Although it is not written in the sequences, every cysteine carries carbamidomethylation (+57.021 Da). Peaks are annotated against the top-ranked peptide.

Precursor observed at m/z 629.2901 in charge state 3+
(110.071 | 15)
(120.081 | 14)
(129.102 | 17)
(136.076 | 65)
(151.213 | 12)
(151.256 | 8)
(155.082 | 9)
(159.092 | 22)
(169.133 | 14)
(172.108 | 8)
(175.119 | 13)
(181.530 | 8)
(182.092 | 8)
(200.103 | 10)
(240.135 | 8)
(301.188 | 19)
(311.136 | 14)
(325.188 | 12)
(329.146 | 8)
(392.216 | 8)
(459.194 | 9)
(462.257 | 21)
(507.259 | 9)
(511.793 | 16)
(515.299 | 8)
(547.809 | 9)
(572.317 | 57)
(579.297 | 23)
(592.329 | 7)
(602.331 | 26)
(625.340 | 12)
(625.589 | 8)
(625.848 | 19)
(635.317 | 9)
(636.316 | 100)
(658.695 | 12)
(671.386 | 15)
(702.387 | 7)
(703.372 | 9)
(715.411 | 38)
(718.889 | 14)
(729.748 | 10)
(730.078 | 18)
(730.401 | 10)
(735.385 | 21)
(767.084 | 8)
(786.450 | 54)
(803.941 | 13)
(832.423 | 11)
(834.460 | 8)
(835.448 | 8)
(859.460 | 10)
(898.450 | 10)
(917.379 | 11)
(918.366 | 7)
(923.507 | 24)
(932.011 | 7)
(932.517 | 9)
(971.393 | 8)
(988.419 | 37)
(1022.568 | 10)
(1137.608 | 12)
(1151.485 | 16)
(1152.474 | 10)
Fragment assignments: y1 (175.119); y5 (579.297); y6 (636.316); y7 (735.385); y8 (898.450); b7 (917.379); b8 (988.419); b9 (1151.485); y5-CH4SO (515.299); y6-CH4SO (572.317); y7-CH4SO (671.386); b8-NH3 (971.393); F immonium (120.081); Y immonium (136.076); W immonium (159.092)
Proposed sequence: WPDFNQEAYVGGTM[Oxidation]VR (prob. 90%)
Modified residues: oxidation on M14
Molecular formula: C84H120N22O26S
Explained intensity: 40%
Probably co-isolated: QAEPVQKQGLWLDVHALGELQR (4+), giving b2 (200.103); b3 (329.146); y5 (602.331); y6 (715.411); y7 (786.450); y8 (923.507); y10 (1137.608)

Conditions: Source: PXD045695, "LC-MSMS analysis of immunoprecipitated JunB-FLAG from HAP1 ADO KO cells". The analysed material came from Homo sapiens. The study asks whether N-terminal cysteine proteins are acetylated by NatA or oxidised by the oxygen-sensing enzyme ADO. Here, FLAG-tagged JunB was immunoprecipitated from ADO knockout HAP1 cells treated with control siRNA or siRNA against NAA10 or NAA20, with two biological replicates each. The JunB N-terminal acetylation status was then determined by LC-MS/MS. The sample: strain: HAP1; material: cells; genotype: ADO knockout, transfected with JUNB-FLAG plasmid; health: chronic myelogenous leukemia derived cell line; treatment: non-targeting control siRNA; dose: 25 nM siRNA; medium: IMDM; extract: JUNB-FLAG immunoprecipitation (Flag-Trap), Arg-C digest. Mass spectrometer Orbitrap Eclipse, fragmentation HCD.